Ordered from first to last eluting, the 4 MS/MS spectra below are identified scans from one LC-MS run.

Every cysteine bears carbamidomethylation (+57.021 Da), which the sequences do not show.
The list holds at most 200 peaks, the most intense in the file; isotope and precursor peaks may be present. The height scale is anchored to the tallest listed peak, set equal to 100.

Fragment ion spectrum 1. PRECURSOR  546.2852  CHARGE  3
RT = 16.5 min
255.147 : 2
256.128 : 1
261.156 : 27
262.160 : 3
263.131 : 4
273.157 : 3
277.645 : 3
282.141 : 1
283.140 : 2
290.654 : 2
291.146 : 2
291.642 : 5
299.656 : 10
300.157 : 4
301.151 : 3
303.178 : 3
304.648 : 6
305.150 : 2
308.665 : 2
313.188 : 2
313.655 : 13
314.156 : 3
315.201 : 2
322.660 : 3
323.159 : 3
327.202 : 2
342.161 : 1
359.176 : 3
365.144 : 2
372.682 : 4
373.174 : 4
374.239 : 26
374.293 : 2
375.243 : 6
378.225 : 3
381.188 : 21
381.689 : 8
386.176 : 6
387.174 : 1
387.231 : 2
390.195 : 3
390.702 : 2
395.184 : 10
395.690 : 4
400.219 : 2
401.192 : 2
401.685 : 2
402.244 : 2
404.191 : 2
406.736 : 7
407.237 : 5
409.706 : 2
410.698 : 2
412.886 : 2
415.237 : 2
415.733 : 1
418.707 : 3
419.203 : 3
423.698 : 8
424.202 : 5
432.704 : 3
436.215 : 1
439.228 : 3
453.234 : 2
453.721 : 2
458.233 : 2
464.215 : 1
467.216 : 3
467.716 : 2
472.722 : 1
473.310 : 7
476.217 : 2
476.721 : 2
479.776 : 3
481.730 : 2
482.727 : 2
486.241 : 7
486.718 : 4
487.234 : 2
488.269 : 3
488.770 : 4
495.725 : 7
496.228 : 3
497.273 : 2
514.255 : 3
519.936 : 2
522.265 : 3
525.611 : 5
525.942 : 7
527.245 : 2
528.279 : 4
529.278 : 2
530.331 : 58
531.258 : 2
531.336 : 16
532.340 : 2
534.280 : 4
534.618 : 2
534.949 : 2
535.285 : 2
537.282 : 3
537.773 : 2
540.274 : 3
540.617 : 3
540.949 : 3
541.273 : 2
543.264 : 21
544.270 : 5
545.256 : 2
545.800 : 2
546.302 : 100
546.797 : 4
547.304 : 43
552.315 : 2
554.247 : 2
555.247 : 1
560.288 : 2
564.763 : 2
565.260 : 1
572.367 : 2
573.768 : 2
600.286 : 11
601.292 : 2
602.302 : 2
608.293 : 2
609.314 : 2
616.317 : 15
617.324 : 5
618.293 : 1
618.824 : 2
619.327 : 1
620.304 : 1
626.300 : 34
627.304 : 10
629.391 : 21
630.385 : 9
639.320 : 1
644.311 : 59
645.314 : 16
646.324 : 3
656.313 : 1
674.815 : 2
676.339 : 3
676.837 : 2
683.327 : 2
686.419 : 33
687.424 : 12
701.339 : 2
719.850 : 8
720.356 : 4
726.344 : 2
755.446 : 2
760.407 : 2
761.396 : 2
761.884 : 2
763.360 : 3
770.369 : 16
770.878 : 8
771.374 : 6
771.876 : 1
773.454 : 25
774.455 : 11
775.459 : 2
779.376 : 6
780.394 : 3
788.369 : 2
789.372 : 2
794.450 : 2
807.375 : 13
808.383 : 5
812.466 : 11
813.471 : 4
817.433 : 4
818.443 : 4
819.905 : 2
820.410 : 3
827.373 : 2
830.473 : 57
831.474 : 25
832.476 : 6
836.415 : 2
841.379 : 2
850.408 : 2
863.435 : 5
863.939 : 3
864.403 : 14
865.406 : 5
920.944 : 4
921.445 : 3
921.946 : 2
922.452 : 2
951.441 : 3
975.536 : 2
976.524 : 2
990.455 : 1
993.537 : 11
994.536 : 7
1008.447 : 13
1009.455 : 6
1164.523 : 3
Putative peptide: GRGGGTGTYGSGVGVLGGK, almost certain
Marked peaks: 261.156 = y3, 374.239 = y4, 473.310 = y5, 530.331 = y6, 629.391 = y7, 315.201 = y7 2+, 686.419 = y8, 773.454 = y9, 387.231 = y9 2+, 830.473 = y10, 415.733 = y10 2+, 993.537 = y11, 497.273 = y11 2+, 486.241 = b6, 543.264 = b7, 644.311 = b8, 322.660 = b8 2+, 807.375 = b9, 404.191 = b9 2+, 864.403 = b10, 432.704 = b10 2+, 951.441 = b11, 476.217 = b11 2+, 1008.447 = b12, 1164.523 = b14, 755.446 = y9-H2O, 378.225 = y9-H2O 2+, 812.466 = y10-H2O, 406.736 = y10-H2O 2+, 975.536 = y11-H2O, 976.524 = y11-NH3, 488.269 = y11-H2O 2+, 263.131 = b7-H2O 2+, 626.300 = b8-H2O, 313.655 = b8-H2O 2+, 789.372 = b9-H2O, 395.184 = b9-H2O 2+, 423.698 = b10-H2O 2+, 467.216 = b11-H2O 2+, 990.455 = b12-H2O, 495.725 = b12-H2O 2+, 573.768 = b14-H2O 2+, 616.317 = a8, 779.376 = a9, 540.274 = precursor-H2O 3+, 540.617 = precursor-NH3 3+, 301.151 = internal GSGV, 313.188 = internal GVGV, 327.202 = internal GVLG, 365.144 = internal YGSG, 262.160 = y3 13C, 314.156 = b8-H2O 2+ 13C, 375.243 = y4 13C, 395.690 = b9-H2O 2+ 13C, 407.237 = y10-H2O 2+ 13C, 424.202 = b10-H2O 2+ 13C, 467.716 = b11-H2O 2+ 13C, 476.721 = b11 2+ 13C, 488.770 = y11-H2O 2+ 13C, 496.228 = b12-H2O 2+ 13C, 531.336 = y6 13C, 532.340 = y6 13C2, 540.949 = precursor-NH3 3+ 13C, 544.270 = b7 13C, 617.324 = a8 13C, 627.304 = b8-H2O 13C, 645.314 = b8 13C, 687.424 = y8 13C, 774.455 = y9 13C, 775.459 = y9 13C2, 808.383 = b9 13C, 813.471 = y10-H2O 13C, 831.474 = y10 13C, 832.476 = y10 13C2, 865.406 = b10 13C, 994.536 = y11 13C, 1009.455 = b12 13C

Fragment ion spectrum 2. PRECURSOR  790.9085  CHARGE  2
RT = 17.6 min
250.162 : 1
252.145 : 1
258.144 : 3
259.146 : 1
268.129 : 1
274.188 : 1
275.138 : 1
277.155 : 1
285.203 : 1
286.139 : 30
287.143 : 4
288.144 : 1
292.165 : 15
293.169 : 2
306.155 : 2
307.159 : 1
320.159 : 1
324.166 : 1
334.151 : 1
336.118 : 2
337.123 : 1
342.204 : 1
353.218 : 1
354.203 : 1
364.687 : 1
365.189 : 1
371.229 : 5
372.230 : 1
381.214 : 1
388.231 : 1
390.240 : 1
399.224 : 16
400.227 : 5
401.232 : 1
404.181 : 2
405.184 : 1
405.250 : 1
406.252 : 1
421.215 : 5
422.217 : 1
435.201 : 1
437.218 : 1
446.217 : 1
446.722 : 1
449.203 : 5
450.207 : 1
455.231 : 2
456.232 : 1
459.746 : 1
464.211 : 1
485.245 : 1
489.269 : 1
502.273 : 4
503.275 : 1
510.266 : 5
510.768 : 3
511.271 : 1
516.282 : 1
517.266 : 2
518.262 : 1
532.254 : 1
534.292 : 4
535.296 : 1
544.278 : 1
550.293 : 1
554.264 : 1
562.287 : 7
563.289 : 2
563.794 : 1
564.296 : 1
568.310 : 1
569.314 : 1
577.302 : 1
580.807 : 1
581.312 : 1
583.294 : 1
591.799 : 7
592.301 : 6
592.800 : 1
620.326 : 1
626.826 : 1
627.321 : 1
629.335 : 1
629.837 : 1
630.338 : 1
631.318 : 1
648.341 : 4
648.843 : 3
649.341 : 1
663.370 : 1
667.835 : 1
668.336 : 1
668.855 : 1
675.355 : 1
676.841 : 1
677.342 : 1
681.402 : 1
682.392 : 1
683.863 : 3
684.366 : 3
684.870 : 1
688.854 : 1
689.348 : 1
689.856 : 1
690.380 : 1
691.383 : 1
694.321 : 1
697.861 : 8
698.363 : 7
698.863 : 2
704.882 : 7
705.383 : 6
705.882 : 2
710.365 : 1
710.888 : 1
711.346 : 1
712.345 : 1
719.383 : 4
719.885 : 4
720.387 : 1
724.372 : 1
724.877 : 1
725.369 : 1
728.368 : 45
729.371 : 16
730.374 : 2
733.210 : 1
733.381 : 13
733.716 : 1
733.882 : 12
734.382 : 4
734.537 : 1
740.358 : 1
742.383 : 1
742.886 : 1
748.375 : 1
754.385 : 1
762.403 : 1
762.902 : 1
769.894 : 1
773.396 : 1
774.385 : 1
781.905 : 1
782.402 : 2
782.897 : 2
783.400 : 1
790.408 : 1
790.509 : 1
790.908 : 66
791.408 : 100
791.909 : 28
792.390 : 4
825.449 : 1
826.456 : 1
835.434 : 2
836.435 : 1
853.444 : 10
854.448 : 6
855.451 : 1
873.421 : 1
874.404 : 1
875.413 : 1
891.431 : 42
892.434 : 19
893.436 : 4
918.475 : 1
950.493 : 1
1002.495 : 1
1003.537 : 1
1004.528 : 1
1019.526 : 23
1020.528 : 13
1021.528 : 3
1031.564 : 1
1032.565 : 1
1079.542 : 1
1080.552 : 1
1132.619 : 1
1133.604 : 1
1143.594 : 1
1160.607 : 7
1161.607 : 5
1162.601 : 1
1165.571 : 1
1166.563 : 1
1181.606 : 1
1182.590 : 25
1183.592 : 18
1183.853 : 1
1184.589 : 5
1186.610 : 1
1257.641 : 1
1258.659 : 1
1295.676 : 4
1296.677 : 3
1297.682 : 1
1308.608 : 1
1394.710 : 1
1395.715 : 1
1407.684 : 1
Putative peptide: GDIIYKYPENNVR, almost certain
Marked peaks: 274.188 = y2, 388.231 = y3, 502.273 = y4, 631.318 = y5, 728.368 = y6, 364.687 = y6 2+, 891.431 = y7, 446.217 = y7 2+, 1019.526 = y8, 510.266 = y8 2+, 1182.590 = y9, 591.799 = y9 2+, 1295.676 = y10, 648.341 = y10 2+, 704.882 = y11 2+, 762.403 = y12 2+, 286.139 = b3, 399.224 = b4, 562.287 = b5, 690.380 = b6, 853.444 = b7, 950.493 = b8, 1079.542 = b9, 485.245 = y4-NH3, 710.365 = y6-H2O, 711.346 = y6-NH3, 873.421 = y7-H2O, 874.404 = y7-NH3, 437.218 = y7-H2O 2+, 1002.495 = y8-NH3, 1165.571 = y9-NH3, 268.129 = b3-H2O, 381.214 = b4-H2O, 544.278 = b5-H2O, 835.434 = b7-H2O, 258.144 = a3, 371.229 = a4, 534.292 = a5, 825.449 = a7, 781.905 = precursor-H2O 2+, 790.908 = precursor 2+, 277.155 = internal IY, 292.165 = internal YK, 342.204 = internal DII, 390.240 = internal IIY, 405.250 = internal IYK, 455.231 = internal YKY, 518.262 = internal KYPE, 568.310 = internal IYKY, 259.146 = a3 13C, 287.143 = b3 13C, 288.144 = b3 13C2, 293.169 = internal YK 13C, 365.189 = y6 2+ 13C, 372.230 = a4 13C, 400.227 = b4 13C, 401.232 = b4 13C2, 406.252 = internal IYK 13C, 446.722 = y7 2+ 13C, 456.232 = internal YKY 13C, 503.275 = y4 13C, 510.768 = y8 2+ 13C, 511.271 = y8 2+ 13C2, 535.296 = a5 13C, 563.289 = b5 13C, 564.296 = b5 13C2, 569.314 = internal IYKY 13C, 592.301 = y9 2+ 13C, 592.800 = y9 2+ 13C2, 648.843 = y10 2+ 13C, 649.341 = y10 2+ 13C2, 691.383 = b6 13C, 705.383 = y11 2+ 13C, 705.882 = y11 2+ 13C2, 712.345 = y6-NH3 13C, 729.371 = y6 13C, 730.374 = y6 13C2, 762.902 = y12 2+ 13C, 782.402 = precursor-H2O 2+ 13C, 782.897 = precursor-H2O 2+ 13C2, 783.400 = precursor-H2O 2+ 13C3, 791.408 = precursor 2+ 13C, 791.909 = precursor 2+ 13C2, 826.456 = a7 13C, 836.435 = b7-H2O 13C, 854.448 = b7 13C, 855.451 = b7 13C2, 875.413 = y7-NH3 13C, 892.434 = y7 13C, 893.436 = y7 13C2, 1020.528 = y8 13C, 1021.528 = y8 13C2, 1080.552 = b9 13C, 1183.592 = y9 13C, 1184.589 = y9 13C2, 1296.677 = y10 13C, 1297.682 = y10 13C2

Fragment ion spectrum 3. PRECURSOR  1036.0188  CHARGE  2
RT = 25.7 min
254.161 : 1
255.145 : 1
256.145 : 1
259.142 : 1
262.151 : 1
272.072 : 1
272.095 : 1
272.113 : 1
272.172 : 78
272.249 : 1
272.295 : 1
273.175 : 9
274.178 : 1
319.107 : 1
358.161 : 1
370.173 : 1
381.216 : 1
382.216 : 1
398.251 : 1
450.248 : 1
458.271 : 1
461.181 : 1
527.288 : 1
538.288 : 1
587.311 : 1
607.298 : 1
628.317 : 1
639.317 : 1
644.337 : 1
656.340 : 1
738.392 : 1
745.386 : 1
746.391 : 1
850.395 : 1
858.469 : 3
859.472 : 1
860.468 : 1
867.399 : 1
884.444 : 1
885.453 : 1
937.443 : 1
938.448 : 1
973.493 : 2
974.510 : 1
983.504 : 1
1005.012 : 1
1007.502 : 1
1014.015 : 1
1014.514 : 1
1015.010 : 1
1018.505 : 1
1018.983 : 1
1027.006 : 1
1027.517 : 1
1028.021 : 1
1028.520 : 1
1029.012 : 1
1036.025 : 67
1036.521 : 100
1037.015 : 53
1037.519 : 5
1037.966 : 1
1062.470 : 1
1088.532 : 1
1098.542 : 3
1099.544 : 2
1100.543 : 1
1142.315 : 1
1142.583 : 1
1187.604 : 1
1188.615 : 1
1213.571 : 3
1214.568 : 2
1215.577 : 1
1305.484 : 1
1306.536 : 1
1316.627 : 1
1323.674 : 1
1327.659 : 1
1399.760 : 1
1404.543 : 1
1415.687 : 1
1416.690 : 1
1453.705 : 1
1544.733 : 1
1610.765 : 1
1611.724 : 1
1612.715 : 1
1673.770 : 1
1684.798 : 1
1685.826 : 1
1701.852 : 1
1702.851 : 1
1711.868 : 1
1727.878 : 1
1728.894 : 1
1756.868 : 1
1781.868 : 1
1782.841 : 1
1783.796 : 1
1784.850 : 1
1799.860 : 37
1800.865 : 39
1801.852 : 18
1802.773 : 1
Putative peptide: GALREEVEVDDLTGSIDPR, highly likely
Marked peaks: 272.172 = y2, 587.311 = y5, 644.337 = y6, 745.386 = y7, 858.469 = y8, 973.493 = y9, 1088.532 = y10, 1316.627 = y12, 1415.687 = y13, 1544.733 = y14, 1673.770 = y15, 1007.502 = y18 2+, 398.251 = b4, 527.288 = b5, 656.340 = b6, 884.444 = b8, 1098.542 = b10, 1213.571 = b11, 1799.860 = b17, 254.161 = y2-H2O, 255.145 = y2-NH3, 370.173 = y3-NH3, 639.317 = b6-NH3, 1781.868 = b17-H2O, 1782.841 = b17-NH3, 1027.006 = precursor-H2O 2+, 1036.025 = precursor 2+, 358.161 = internal EEV, 273.175 = y2 13C, 274.178 = y2 13C2, 746.391 = y7 13C, 859.472 = y8 13C, 860.468 = y8 13C2, 885.453 = b8 13C, 1036.521 = precursor 2+ 13C, 1037.015 = precursor 2+ 13C2, 1037.519 = precursor 2+ 13C3, 1099.544 = b10 13C, 1100.543 = b10 13C2, 1214.568 = b11 13C, 1215.577 = b11 13C2, 1416.690 = y13 13C, 1800.865 = b17 13C

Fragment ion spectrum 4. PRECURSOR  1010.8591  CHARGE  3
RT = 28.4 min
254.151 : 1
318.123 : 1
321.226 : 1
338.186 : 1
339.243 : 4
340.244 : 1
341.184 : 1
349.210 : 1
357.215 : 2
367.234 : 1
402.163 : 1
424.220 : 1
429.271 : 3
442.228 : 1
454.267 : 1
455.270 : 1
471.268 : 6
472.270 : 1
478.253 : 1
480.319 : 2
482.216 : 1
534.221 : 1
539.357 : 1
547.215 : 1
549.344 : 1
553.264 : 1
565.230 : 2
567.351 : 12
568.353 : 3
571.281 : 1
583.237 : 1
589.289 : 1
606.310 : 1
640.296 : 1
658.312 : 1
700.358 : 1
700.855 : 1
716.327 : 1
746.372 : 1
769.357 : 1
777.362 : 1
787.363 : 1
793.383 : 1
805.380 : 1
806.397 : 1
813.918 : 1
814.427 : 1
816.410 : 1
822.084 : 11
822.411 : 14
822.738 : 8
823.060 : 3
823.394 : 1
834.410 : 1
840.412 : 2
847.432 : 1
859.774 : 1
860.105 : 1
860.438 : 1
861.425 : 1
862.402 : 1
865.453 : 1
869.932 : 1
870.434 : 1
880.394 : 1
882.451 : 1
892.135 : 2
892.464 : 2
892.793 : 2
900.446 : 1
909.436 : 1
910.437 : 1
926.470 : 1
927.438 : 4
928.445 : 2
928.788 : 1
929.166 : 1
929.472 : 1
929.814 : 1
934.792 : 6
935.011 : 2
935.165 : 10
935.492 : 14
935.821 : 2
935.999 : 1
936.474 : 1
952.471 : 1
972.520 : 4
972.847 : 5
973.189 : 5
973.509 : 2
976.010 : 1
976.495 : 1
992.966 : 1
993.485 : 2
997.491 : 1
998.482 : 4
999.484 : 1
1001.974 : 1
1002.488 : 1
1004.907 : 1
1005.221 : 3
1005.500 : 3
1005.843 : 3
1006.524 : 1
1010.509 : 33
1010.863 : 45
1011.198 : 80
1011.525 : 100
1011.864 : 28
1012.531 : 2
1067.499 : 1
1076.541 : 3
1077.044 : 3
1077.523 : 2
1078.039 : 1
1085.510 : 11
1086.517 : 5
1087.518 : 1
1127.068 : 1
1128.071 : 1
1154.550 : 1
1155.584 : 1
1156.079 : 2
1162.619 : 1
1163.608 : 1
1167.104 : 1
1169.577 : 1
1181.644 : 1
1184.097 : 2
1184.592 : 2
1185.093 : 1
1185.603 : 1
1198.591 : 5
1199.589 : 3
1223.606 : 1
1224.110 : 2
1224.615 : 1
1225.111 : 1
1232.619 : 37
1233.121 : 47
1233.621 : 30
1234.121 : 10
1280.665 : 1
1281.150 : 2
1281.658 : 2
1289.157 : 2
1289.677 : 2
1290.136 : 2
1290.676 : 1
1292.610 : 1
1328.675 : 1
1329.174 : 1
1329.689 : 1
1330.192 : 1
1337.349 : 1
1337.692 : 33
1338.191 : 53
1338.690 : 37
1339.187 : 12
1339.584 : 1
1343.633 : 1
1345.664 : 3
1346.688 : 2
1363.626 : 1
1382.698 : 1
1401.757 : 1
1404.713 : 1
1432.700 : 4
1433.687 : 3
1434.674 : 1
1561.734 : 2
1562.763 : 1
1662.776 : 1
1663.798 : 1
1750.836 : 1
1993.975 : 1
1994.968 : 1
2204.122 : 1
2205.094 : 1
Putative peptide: DIKPIPGGTPADLENLPGRVEFQDQAPR, highly likely
Marked peaks: 471.268 = y4, 861.425 = y7, 700.358 = y12 2+, 813.918 = y14 2+, 1076.541 = y19 2+, 1127.068 = y20 2+, 1155.584 = y21 2+, 1184.097 = y22 2+, 1232.619 = y23 2+, 1289.157 = y24 2+, 1337.692 = y25 2+, 1401.757 = y26 2+, 972.520 = y27 3+, 357.215 = b3, 454.267 = b4, 567.351 = b5, 1162.619 = b12, 1280.665 = b24 2+, 1382.698 = y12-NH3, 869.932 = y15-NH3 2+, 926.470 = y16-NH3 2+, 1223.606 = y23-H2O 2+, 1328.675 = y25-H2O 2+, 549.344 = b5-H2O, 539.357 = a5, 1010.863 = precursor 3+, 339.243 = internal IKP, 640.296 = internal PADLEN, 340.244 = internal IKP 13C, 455.270 = b4 13C, 472.270 = y4 13C, 568.353 = b5 13C, 700.855 = y12 2+ 13C, 814.427 = y14 2+ 13C, 870.434 = y15-NH3 2+ 13C, 972.847 = y27 3+ 13C, 973.189 = y27 3+ 13C2, 1011.198 = precursor 3+ 13C, 1011.525 = precursor 3+ 13C2, 1011.864 = precursor 3+ 13C3, 1077.044 = y19 2+ 13C, 1156.079 = y21 2+ 13C, 1184.592 = y22 2+ 13C, 1185.093 = y22 2+ 13C2, 1185.603 = y22 2+ 13C3, 1224.110 = y23-H2O 2+ 13C, 1224.615 = y23-H2O 2+ 13C2, 1225.111 = y23-H2O 2+ 13C3, 1233.121 = y23 2+ 13C, 1233.621 = y23 2+ 13C2, 1234.121 = y23 2+ 13C3, 1329.174 = y25-H2O 2+ 13C, 1338.191 = y25 2+ 13C, 1338.690 = y25 2+ 13C2, 1339.187 = y25 2+ 13C3
Further peaks fit a co-eluting peptide: ASLSTESFISASSFQETTK, charge 2, m/z 1010.99; its peaks: 349.210 = y3, 478.253 = y4, 589.289 = b6, 606.310 = y5, 840.412 = y7, 936.474 = b9, 998.482 = y9, 1085.510 = y10, 1345.664 = y12, 1432.700 = y13, 1561.734 = y14

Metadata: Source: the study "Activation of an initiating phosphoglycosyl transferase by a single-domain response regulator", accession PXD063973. The sample was obtained from Myxococcus xanthus DK 1622. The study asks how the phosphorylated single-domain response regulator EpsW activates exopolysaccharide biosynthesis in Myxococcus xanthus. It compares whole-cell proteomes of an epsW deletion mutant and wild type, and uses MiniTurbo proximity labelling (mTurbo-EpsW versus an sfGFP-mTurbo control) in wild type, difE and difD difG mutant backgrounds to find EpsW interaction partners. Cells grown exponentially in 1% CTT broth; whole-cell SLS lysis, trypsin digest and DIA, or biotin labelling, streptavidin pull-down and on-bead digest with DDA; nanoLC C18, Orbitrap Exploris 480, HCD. The sample: strain: DK1622 background; material: cells. Protein digestion was performed with trypsin. Instrument and fragmentation method: Orbitrap Exploris 480, HCD.